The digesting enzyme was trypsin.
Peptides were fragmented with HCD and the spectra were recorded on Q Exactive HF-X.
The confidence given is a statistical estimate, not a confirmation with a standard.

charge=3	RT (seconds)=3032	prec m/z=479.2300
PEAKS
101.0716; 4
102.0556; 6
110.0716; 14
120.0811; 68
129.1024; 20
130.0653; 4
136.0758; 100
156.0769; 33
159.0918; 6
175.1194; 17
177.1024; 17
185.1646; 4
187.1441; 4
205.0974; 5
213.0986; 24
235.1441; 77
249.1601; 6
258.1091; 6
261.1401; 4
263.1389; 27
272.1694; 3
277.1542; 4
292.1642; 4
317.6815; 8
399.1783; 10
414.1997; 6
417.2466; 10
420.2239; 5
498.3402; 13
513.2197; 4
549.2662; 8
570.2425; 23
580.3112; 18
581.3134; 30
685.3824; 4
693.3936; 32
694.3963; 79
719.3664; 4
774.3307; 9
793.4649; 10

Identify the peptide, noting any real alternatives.
YKQEIGFGNWGH
Confidence: confident, 99%

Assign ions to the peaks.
{"101.0716": "immonium Q", "102.0556": "immonium E", "110.0716": "immonium H", "120.0811": "immonium F", "136.0758": "immonium Y", "156.0769": "y1", "159.0918": "immonium W", "177.1024": "internal GF-28", "205.0974": "internal GF", "213.0986": "y2", "258.1091": "internal QE", "292.1642": "b2", "399.1783": "y3", "420.2239": "b3", "513.2197": "y4", "549.2662": "b4", "570.2425": "y5", "719.3664": "b6", "774.3307": "y7"}